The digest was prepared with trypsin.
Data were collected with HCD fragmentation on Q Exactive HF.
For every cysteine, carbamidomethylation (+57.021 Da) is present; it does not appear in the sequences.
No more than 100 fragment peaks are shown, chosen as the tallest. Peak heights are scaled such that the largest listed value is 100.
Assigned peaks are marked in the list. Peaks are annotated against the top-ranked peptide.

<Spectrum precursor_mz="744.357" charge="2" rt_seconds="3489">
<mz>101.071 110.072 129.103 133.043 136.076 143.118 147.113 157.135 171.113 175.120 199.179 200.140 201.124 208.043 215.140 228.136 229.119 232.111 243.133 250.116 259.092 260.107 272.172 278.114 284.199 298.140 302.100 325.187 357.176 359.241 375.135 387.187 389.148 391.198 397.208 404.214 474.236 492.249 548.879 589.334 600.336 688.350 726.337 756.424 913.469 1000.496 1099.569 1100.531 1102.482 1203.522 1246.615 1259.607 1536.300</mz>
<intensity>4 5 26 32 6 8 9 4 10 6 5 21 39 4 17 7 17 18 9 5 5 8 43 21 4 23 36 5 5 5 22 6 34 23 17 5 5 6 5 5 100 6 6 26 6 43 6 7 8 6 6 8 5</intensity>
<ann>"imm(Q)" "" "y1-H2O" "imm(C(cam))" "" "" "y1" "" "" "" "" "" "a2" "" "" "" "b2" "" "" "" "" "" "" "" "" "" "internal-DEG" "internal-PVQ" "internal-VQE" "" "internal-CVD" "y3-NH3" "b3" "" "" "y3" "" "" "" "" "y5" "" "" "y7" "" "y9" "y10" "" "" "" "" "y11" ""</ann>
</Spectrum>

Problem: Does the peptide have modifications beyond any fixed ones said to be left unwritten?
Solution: No reportable modification.

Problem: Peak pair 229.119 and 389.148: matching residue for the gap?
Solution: Subtraction gives 160.029, which matches the residue mass of cysteine (C) with carbamidomethylation (160.031).

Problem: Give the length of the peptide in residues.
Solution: Its length is 13 residues.

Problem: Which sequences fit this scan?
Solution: DICVDEGVPVQEK, probability 99%

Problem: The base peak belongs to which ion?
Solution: The peak at m/z 600.336 is y5: the last 5 residues (PVQEK), charge 1+.